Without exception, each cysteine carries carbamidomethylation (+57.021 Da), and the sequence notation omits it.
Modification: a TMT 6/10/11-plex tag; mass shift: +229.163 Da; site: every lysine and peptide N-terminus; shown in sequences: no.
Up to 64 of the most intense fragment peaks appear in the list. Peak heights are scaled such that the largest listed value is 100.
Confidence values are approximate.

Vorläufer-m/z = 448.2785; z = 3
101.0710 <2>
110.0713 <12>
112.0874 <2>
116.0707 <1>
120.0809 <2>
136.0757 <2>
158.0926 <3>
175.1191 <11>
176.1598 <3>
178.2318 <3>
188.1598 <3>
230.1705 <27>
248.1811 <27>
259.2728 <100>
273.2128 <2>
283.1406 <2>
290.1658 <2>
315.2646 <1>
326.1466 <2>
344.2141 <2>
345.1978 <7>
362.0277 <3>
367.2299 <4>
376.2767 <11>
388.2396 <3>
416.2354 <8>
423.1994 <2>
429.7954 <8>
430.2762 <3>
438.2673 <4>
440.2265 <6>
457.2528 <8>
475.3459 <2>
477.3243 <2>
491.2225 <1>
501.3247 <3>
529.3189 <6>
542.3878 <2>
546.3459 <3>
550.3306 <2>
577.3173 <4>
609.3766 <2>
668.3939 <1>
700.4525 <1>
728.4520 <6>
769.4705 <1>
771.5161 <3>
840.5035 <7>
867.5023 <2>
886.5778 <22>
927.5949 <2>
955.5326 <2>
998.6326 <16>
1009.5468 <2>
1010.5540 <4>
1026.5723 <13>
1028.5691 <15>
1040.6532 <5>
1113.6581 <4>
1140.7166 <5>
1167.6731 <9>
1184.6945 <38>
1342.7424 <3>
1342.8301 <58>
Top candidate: DAIKPGQR (firm, 99%)
Chemical formula: C53[13C]8H105N15[15N]2O16 | Theoretical neutral mass: 1341.8134 Da | Error: +0.2 ppm | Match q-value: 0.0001 | Protein: Adenine phosphoribosyltransferase (apt, O34443) | Taxon: Bacillus subtilis | Neutral mass: 1341.814 Da | Order not fixed by the main ion series: P5-G6
Peaks accounted for:
  101.0710 imm(Q)
  112.0874 imm(R-17)
  158.0926 y1-17
  175.1191 y1
  230.1705 whole tag
  345.1978 b1
  388.2396 a2
  416.2354 b2
  440.2265 y4-17
  457.2528 y4
  501.3247 a3
  529.3189 b3
  886.5778 b4
  927.5949 y6
  998.6326 y7
  1040.6532 b6
  1342.8301 p

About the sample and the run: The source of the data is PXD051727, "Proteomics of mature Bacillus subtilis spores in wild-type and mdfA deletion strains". Sample source (organism): Bacillus subtilis PY79. Recorded for this sample: strain: PY79; material: mature spores; extract: high pH reversed-phase peptide fraction; fraction: 6. Protein cleavage by trypsin. What were the spectra measured on? Orbitrap Fusion.